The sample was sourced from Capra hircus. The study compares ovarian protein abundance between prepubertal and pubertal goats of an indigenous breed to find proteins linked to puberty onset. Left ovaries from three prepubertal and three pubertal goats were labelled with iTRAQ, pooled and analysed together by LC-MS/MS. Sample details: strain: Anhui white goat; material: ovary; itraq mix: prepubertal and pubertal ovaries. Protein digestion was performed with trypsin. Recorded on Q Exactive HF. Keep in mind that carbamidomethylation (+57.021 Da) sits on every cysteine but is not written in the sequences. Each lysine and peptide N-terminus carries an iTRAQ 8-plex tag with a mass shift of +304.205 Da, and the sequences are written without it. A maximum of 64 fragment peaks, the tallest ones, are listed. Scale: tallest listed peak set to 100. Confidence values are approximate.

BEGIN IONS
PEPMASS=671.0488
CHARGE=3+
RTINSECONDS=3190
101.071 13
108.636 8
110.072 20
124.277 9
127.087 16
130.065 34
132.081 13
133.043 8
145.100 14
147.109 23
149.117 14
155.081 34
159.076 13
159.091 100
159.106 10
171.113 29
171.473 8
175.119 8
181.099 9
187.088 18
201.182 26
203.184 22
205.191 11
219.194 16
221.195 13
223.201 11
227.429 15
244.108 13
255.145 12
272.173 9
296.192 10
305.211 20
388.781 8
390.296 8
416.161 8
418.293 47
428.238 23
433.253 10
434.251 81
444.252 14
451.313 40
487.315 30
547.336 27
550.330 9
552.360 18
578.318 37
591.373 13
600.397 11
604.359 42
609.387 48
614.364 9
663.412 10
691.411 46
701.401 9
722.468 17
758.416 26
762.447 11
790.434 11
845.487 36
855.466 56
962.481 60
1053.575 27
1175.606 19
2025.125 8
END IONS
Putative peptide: LCLPGIPTPGSGLTAPR
Confidence: 0.99
Elemental formula: C82[13C]7H151N24[15N]O25S
Theoretical neutral mass: 2010.1239 Da
Mass error: +0.3 ppm
Measured neutral mass: 2010.125 Da
Residues whose order the peaks leave open: P4-G5, P7-T8, G12-L13, T14-A15
Interpreted peaks: 175.119 y1+ | 272.173 y2+ | 444.252 y4+ | 614.364 y6+ | 701.401 y7+ | 758.416 y8+ | 855.466 y9+ | 428.238 y9++ | 1053.575 y11+ | 418.293 b1+ | 578.318 b2+ | 691.411 b3+ | 845.487 b5+ | 255.145 y2-NH3+ | 390.296 a1+ | 550.330 a2+ | 663.412 a3+ | 133.043 imm(C(cam)) | 305.211 tag ion